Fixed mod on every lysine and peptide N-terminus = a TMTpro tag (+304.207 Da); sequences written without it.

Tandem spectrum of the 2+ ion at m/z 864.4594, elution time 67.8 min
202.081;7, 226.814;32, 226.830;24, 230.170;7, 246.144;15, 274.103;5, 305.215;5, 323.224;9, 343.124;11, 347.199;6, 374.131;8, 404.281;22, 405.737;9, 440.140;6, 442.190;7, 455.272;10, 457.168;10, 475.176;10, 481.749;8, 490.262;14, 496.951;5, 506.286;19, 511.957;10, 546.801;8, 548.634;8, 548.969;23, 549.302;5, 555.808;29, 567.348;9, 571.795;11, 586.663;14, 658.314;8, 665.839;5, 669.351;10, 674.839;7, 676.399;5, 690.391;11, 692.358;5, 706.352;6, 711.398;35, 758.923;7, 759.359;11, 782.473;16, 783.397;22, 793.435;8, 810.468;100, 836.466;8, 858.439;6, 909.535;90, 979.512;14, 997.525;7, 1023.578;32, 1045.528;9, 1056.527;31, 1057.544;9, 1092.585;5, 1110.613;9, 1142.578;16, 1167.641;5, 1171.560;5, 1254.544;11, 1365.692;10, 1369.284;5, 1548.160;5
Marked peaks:
246.144  y2 +LN
404.281  b1 +V
567.348  b2 +Y
711.398  b4 +SG
810.468  b5 +V
909.535  b6 +V
1023.578  b7 +N
1110.613  b8 +S
1167.641  b9 +G
1056.527  y11-H2O
1365.692  b11-H2O
782.473  a5
202.081  internal NS
274.103  internal GDT
374.131  internal NSGD
305.215  intact tag
First choice: VYSGVVNSGDTVLN
ID confidence: secure
Other possibilities: n/a
Modifications: only the fixed ones
Monoisotopic mass: 1726.9062 Da
Explained intensity: 44%
Backbone bonds with an ion: 9 of 13
Observed mass: 1726.904 Da
Cleavage: one end was not made by the enzyme

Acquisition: Cleavage enzyme: trypsin. Acquisition was done on Orbitrap Fusion Lumos.